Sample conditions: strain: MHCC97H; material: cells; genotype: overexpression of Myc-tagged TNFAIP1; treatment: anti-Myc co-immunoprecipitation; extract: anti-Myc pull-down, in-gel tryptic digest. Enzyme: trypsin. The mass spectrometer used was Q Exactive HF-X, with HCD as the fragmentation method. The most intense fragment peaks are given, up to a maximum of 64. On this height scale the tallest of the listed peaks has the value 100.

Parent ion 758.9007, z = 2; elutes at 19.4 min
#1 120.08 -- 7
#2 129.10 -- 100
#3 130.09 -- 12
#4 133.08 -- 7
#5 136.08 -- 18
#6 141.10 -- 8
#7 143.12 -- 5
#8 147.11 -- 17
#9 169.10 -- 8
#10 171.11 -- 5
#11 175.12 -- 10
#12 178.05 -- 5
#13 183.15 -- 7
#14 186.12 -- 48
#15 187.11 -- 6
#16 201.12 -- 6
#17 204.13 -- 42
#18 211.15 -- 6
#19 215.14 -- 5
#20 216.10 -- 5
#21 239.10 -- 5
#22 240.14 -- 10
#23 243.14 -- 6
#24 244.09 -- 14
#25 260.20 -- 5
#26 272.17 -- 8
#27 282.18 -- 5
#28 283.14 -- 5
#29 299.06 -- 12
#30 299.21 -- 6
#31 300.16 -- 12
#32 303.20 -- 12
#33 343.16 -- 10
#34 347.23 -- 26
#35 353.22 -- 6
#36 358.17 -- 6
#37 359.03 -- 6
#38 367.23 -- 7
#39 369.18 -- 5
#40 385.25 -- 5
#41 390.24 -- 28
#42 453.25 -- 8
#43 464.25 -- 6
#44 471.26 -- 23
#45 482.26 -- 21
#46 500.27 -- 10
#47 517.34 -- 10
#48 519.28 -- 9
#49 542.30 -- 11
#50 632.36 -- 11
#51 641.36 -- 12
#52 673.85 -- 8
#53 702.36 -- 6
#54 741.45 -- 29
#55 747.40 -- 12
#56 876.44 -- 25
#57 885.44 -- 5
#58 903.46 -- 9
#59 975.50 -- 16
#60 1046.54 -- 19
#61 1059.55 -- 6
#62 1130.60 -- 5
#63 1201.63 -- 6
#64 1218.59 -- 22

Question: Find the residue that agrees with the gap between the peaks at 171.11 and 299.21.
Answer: A gap of 128.10 fits lysine (K), residue mass 128.09.

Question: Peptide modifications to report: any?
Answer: Yes, it carries carbamidomethylation on D4.

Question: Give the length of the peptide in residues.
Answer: 14 residues.

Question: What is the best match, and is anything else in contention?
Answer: LGKD[Carbamidomethyl]AVEDLESVGK
Probability correct: 90%
Alternative assignments: n/a

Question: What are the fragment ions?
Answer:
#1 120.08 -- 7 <none>
#2 129.10 -- 100 <y1-H2O>
#3 130.09 -- 12 <y1-NH3>
#4 133.08 -- 7 <none>
#5 136.08 -- 18 <none>
#6 141.10 -- 8 <none>
#7 143.12 -- 5 <a2>
#8 147.11 -- 17 <y1>
#9 169.10 -- 8 <none>
#10 171.11 -- 5 <b2>
#11 175.12 -- 10 <none>
#12 178.05 -- 5 <none>
#13 183.15 -- 7 <none>
#14 186.12 -- 48 <y2-H2O>
#15 187.11 -- 6 <y2-NH3>
#16 201.12 -- 6 <none>
#17 204.13 -- 42 <y2>
#18 211.15 -- 6 <none>
#19 215.14 -- 5 <internal LE-CO>
#20 216.10 -- 5 <internal D[Carbamidomethyl]A-CO>
#21 239.10 -- 5 <none>
#22 240.14 -- 10 <none>
#23 243.14 -- 6 <internal LE>
#24 244.09 -- 14 <internal D[Carbamidomethyl]A>
#25 260.20 -- 5 <none>
#26 272.17 -- 8 <none>
#27 282.18 -- 5 <b3-NH3>
#28 283.14 -- 5 <none>
#29 299.06 -- 12 <none>
#30 299.21 -- 6 <b3>
#31 300.16 -- 12 <internal AVE>
#32 303.20 -- 12 <y3>
#33 343.16 -- 10 <internal D[Carbamidomethyl]AV>
#34 347.23 -- 26 <none>
#35 353.22 -- 6 <none>
#36 358.17 -- 6 <none>
#37 359.03 -- 6 <none>
#38 367.23 -- 7 <none>
#39 369.18 -- 5 <none>
#40 385.25 -- 5 <none>
#41 390.24 -- 28 <y4>
#42 453.25 -- 8 <b4-H2O>
#43 464.25 -- 6 <none>
#44 471.26 -- 23 <b4>
#45 482.26 -- 21 <none>
#46 500.27 -- 10 <none>
#47 517.34 -- 10 <none>
#48 519.28 -- 9 <y5>
#49 542.30 -- 11 <b5>
#50 632.36 -- 11 <y6>
#51 641.36 -- 12 <b6>
#52 673.85 -- 8 <y12^2>
#53 702.36 -- 6 <y13^2>
#54 741.45 -- 29 <none>
#55 747.40 -- 12 <y7>
#56 876.44 -- 25 <y8>
#57 885.44 -- 5 <b8>
#58 903.46 -- 9 <none>
#59 975.50 -- 16 <y9>
#60 1046.54 -- 19 <y10>
#61 1059.55 -- 6 <none>
#62 1130.60 -- 5 <none>
#63 1201.63 -- 6 <none>
#64 1218.59 -- 22 <y11>

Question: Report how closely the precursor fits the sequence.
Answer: m/z calculated: 758.8963. Resulting error: +5.8 ppm.